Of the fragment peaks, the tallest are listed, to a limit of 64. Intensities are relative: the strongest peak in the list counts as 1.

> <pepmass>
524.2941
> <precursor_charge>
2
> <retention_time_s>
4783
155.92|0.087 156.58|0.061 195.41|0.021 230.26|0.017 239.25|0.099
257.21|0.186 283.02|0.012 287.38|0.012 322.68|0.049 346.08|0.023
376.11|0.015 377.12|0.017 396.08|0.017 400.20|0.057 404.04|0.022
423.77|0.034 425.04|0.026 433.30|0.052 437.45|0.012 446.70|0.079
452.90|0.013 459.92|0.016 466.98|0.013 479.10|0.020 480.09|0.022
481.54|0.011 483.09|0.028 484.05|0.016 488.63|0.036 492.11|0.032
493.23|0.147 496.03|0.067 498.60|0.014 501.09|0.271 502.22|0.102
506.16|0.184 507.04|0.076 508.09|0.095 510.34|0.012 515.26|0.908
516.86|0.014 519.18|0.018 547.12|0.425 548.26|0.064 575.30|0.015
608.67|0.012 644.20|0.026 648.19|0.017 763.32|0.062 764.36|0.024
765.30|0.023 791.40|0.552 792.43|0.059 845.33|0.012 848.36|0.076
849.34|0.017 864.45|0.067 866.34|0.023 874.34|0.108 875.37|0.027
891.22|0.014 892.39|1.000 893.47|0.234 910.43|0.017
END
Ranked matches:
- [+229.1629]-GLFPFTH | firm
Modifications: a TMT 6/10/11-plex tag on the N-terminus; Elemental formula: C49[13C]4H75N10[15N]O11; Calculated monoisotopic mass: 1046.5752 Da; Mass error: -1.5 ppm; Cleavages seen: 5 of 6; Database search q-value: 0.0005; Source protein: Crk-like protein (CRKL, P46109); Location: 284-290; Taxon: Homo sapiens; Precursor neutral mass: 1046.574 Da; Peptide ends: one end was not made by the enzyme
Identified fragments:
155.92	y1
257.21	y2
400.20	b2
404.04	y3
483.09	y4-H2O
501.09	y4
502.22	y4 iso1
515.26	precursor-H2O(2+)
547.12	b3
548.26	b3 iso1
644.20	b4
763.32	a5
791.40	b5
792.43	b5 iso1
864.45	a6
874.34	b6-H2O
875.37	b6-H2O iso1
892.39	b6
893.47	b6 iso1

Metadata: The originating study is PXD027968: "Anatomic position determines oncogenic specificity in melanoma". Organism of origin: Homo sapiens. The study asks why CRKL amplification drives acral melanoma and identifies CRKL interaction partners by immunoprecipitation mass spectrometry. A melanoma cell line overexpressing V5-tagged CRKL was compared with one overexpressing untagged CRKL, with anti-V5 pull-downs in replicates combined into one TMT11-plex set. The sample: strain: WM3918; material: melanoma cells; genotype: CRKL overexpression; extract: anti-V5 immunoprecipitation; multiplexed groups: V5-tagged CRKL bait (6 replicates) and untagged CRKL control (5 replicates). Proteolysis was carried out with trypsin. Instrument: Orbitrap Fusion Lumos; fragmentation: CID. Expect fragment mass errors of up to 0.5 m/z.